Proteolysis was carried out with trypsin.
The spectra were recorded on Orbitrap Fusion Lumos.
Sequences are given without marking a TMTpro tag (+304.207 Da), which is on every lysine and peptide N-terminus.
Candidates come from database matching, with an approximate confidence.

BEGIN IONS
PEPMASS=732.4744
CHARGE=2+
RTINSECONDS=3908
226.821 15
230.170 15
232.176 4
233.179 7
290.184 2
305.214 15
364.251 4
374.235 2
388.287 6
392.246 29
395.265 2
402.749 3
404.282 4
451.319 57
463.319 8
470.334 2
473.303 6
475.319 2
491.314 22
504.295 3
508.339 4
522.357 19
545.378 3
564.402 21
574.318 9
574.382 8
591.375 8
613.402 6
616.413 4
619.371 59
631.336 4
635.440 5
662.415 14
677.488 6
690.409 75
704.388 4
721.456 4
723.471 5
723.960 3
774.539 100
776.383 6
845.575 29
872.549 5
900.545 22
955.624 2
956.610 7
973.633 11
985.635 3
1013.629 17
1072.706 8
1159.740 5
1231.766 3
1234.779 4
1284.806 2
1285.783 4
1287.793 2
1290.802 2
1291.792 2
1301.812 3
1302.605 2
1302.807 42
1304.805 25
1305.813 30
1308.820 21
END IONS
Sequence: SVQAPLLK (confident, 99%)
Chemical formula: C55[13C]14H120N12[15N]4O17 | Calculated mass: 1462.9368 Da | Precursor mass error: -1.8 ppm | Backbone bonds with an ion: 7 of 7 | Observed mass: 1462.934 Da | Stretches of unproven order: none
Fragment ions:
451.32	y1+
564.40	y2+
677.49	y3+
774.54	y4+
845.58	y5+
973.63	y6+
1072.71	y7+
392.25	b1+
491.31	b2+
619.37	b3+
690.41	b4+
900.55	b6+
1013.63	b7+
956.61	y6-NH3+
473.30	b2-H2O+
364.25	a1+
463.32	a2+
591.38	a3+
662.42	a4+
872.55	a6+
985.64	a7+
723.47	prec-H2O++
723.96	prec-NH3++
395.27	int. APLL
305.21	whole tag